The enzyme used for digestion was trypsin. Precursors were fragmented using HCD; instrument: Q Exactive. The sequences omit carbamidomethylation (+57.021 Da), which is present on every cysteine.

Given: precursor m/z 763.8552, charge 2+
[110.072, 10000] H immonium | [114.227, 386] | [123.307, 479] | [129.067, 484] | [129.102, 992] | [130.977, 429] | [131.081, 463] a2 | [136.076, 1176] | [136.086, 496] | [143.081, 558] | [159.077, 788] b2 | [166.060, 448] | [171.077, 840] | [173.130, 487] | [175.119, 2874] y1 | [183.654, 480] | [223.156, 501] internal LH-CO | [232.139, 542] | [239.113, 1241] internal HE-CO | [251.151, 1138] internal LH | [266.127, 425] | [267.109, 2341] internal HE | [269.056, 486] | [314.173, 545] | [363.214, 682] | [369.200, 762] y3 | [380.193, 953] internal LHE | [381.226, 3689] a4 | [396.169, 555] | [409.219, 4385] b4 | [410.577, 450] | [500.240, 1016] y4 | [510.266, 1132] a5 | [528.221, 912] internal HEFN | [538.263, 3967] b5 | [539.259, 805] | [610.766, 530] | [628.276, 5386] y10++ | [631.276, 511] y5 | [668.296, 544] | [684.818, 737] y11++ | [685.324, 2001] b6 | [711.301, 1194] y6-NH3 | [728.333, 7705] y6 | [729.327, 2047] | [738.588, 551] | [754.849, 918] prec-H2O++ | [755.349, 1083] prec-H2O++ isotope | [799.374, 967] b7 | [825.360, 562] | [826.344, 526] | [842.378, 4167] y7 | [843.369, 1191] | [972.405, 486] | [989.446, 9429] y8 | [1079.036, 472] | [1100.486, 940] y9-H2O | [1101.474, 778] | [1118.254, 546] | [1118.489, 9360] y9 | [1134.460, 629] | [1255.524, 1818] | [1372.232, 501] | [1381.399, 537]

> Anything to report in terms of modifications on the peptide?
None to report.

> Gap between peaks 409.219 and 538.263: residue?
The gap equals 129.044 and corresponds to glutamate (E), which has a residue mass of 129.043.

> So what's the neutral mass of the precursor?
From (m/z − 1.00728) × 2 we get 1525.696 Da.

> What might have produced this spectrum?
ASLHEFNPMMGHR
Estimated probability: 0.99

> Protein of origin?
Pyruvate, phosphate dikinase (ppdK, B0MAG9, Anaerostipes caccae), residues 653 to 665; the same sequence is also encoded elsewhere (other genes: 1).

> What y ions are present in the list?
y1, y3, y4, y5, y6, y7, y8, y9, y10 and y11.

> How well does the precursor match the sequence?
With a calculated m/z of 763.8532, the error comes to +2.6 ppm.

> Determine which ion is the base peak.
The ion H immonium accounts for m/z 110.072: the immonium ion of histidine.